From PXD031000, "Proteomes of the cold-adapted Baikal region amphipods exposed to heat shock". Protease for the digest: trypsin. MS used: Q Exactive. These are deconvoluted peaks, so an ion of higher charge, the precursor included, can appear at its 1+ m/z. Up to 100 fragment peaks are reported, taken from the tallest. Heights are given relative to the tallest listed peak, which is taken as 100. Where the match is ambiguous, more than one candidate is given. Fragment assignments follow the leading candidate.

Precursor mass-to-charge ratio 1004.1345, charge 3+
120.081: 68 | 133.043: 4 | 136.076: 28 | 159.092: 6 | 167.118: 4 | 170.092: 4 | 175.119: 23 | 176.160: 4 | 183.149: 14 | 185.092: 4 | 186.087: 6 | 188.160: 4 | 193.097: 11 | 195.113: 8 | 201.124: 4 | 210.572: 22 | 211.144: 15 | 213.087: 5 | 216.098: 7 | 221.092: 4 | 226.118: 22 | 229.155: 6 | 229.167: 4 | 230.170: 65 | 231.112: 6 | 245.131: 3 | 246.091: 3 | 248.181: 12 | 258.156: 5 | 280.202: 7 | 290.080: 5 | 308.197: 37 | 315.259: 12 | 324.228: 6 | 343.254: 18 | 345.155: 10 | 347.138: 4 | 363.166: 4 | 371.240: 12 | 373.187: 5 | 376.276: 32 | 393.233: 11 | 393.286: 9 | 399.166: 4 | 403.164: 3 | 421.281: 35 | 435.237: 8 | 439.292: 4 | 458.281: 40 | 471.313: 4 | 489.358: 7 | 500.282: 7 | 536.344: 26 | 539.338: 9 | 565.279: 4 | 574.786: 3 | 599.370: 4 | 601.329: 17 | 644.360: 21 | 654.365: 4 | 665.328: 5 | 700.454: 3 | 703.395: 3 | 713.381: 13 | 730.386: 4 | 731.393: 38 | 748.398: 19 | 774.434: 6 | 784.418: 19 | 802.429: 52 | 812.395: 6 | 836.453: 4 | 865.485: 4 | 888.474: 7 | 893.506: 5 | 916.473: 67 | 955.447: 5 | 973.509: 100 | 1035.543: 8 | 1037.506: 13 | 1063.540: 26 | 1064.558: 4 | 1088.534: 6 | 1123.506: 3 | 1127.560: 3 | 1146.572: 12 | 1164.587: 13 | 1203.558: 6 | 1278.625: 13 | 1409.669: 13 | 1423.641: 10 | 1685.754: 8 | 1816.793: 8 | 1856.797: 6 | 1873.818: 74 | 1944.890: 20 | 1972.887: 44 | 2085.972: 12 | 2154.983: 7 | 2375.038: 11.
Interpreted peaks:
175.12	y1 +R
435.24	y3 +LM(ox)
665.33	y5 +TE
812.40	y6 +F
1037.51	y8 +PQ
343.25	b1 +(tmt)-L
458.28	b2 +D
644.36	b3 +W
731.39	b4 +S
802.43	b5 +A
916.47	b6 +N
1063.54	b7 +F
1164.59	b8 +T
1278.63	b9 +N
1409.67	b10 +M
1972.89	b15
258.16	y2-CH4SO
371.24	y3-CH4SO
500.28	y4-CH4SO
601.33	y5-CH4SO
748.40	y6-CH4SO
973.51	y8-CH4SO
1088.53	y9-CH4SO
1203.56	y10-CH4SO
1423.64	y12-CH4SO
713.38	b4-H2O
784.42	b5-H2O
1146.57	b8-H2O
315.26	a1
703.40	a4
774.43	a5
888.47	a6
1035.54	a7
1944.89	a15
345.16	internal WSA
347.14	internal TNM
363.17	internal NFT
373.19	internal PQF
120.08	F immonium
136.08	Y immonium
159.09	W immonium
230.17	cleaved tag
Suggested sequence: (tmt)-LDWSANFTNMLGYDDPQFTELM(ox)R as its M+1 isotope (near certain)
PTMs: a TMT 6/10/11-plex tag on the N-terminus and oxidation on M22 | Explained intensity: 61% | Bonds covered: 15 of 22 | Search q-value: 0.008 | Protein match: Citrate synthase (A0A289YR80) | Order not fixed by the main ion series: L11-D15, P16-Q17, T19-E20, L21-M22